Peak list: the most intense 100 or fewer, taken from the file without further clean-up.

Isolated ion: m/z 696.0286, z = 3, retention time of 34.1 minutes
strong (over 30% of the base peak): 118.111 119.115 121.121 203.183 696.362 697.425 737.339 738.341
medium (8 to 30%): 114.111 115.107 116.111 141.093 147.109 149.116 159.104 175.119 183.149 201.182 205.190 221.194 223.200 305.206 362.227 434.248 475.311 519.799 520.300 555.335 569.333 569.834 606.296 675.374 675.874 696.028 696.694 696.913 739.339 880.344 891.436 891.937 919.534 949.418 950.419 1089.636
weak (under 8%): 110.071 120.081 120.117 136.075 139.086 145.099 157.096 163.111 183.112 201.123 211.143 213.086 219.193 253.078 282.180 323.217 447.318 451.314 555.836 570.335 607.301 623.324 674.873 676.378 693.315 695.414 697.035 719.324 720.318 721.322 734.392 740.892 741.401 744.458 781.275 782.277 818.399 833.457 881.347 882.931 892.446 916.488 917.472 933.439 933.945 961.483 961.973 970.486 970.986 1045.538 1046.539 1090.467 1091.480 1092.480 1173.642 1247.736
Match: (itraq8)-EGDK(itraq8)VPDPTNCFR (99%)
Monoisotopic mass: 2085.0774 Da; Matched intensity: 58%; Cleavages seen: 6 of 12; Precursor neutral mass: 2085.064 Da
Peaks accounted for:
114.111 → tag reporter
115.107 → tag reporter
116.111 → tag reporter
118.111 → tag reporter
119.115 → tag reporter
120.117 → tag reporter
121.121 → tag reporter
175.119 → y1
434.248 → b1
519.799 → b4^2
520.300 → b4^2 isotope
569.333 → b5^2
569.834 → b5^2 isotope
570.335 → b5^2 2nd isotope
606.296 → b3
607.301 → b3 isotope
675.374 → b7^2
675.874 → b7^2 isotope
676.378 → b7^2 2nd isotope
696.028 → p^3
696.362 → p^3 isotope
696.694 → p^3 2nd isotope
697.035 → p^3 3rd isotope
719.324 → y6-H2O
720.318 → y6-NH3
721.322 → y6-NH3 isotope
737.339 → y6
738.341 → y6 isotope
739.339 → y6 2nd isotope
740.892 → y10^2
818.399 → y12-NH3^2
949.418 → y8
950.419 → y8 isotope

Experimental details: The biological source of the sample is Penaeus vannamei. Digestion protease: trypsin. Acquisition instrument: Q Exactive HF.